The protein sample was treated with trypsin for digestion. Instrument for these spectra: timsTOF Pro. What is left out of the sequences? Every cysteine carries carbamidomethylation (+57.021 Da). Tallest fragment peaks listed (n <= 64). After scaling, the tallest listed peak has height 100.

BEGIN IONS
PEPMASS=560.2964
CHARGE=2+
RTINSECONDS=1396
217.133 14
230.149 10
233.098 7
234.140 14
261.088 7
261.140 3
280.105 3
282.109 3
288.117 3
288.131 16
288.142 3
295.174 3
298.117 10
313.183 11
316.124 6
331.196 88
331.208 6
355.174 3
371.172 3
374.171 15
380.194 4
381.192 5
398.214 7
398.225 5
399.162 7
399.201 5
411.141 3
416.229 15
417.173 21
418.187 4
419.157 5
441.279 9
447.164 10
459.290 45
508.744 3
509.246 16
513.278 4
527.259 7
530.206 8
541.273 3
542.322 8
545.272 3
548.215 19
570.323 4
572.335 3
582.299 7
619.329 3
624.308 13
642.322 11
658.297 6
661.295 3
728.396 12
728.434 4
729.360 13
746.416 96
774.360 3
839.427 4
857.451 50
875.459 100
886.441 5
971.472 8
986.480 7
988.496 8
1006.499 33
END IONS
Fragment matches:
234.140 y2+ +SK
331.196 y3+ +P
459.290 y4+ +K
230.149 y4++
746.416 y6+ +WT
875.459 y7+ +E
1006.499 y8+ +M
374.171 b3+ +LME
661.295 b5+ +WT
886.441 b7+ +KP
313.183 y3-H2O+
441.279 y4-H2O+
542.322 y5-H2O+
857.451 y7-H2O+
988.496 y8-H2O+
217.133 a2+
261.088 internal ME
288.131 internal WT
398.214 internal WTK-H2O
399.162 internal EWT-H2O
416.229 internal WTK
417.173 internal EWT
447.164 internal MEW
513.278 internal WTKP
545.272 internal EWTK
548.215 internal MEWT
Rank 1: LMEWTKPSK
Assignment confidence: 0.50
Could also be: IMEWTKPSK (prob. 0.50)